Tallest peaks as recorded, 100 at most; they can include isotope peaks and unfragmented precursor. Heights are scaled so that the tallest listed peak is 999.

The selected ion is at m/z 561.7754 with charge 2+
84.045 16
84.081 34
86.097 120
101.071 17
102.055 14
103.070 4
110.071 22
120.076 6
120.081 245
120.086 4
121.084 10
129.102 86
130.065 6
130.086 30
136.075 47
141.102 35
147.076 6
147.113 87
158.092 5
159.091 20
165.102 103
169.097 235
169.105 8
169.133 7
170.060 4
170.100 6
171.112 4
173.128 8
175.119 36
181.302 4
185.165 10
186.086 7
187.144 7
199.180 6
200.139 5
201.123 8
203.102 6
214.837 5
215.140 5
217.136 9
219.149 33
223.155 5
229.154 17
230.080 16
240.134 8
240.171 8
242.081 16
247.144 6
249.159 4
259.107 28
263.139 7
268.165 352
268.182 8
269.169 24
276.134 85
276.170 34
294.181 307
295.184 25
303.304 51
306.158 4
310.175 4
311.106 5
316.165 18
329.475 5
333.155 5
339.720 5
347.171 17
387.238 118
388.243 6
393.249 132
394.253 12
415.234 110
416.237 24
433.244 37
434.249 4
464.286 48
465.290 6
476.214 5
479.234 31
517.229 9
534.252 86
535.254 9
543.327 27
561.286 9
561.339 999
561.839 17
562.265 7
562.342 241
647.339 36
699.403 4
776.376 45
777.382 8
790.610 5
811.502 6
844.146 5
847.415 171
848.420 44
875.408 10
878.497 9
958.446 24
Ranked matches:
#1 FQAEIPMMR 99%
Cleavages seen: 6 of 8; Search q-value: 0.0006; From protein: Mitotic deacetylase associated SANT domain protein (Mideas, E9Q2I4); Protein's organism: Mus musculus
What each peak is: 120.081: Imm-F | 847.415: y7 | 86.097: Imm-L/I | 534.252: y4 | 276.134: b2 | 776.376: y6 | 848.420: y7 M+1 | 647.339: y5 | 175.119: y1 | 479.234: y8-H2O++ | 259.107: b2-NH3 | 958.446: y8-NH3 | 347.171: b3 | 101.071: Imm-Q | 84.045: Imm-E-H2O | 102.055: Imm-E | 121.084: Imm-F M+1 | 535.254: y4 M+1 | 517.229: y4-NH3 | 777.382: y6 M+1 | 158.092: y1-NH3 | 476.214: b4 | 306.158: y2

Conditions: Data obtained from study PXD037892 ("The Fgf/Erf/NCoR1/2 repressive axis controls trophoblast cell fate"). The biological material was derived from Mus musculus. Anti-FLAG M2 co-immunoprecipitation from nuclear extracts of Tbl1x-3xFlag trophoblast stem cells; on-bead trypsin/LysC digestion; nano RSLC coupled to Orbitrap Fusion Lumos or Q Exactive HF. Sample details: strain: TSGFP trophoblast stem cell line; material: trophoblast stem cells; genotype: Tbl1x-3xFlag overexpression; treatment: PD0325901; dose: 3 µM; extract: anti-FLAG co-immunoprecipitation of nuclear extract, on-bead digest; method: Q Exactive HF. Enzymatic digestion was performed using trypsin. Fragmentation = HCD.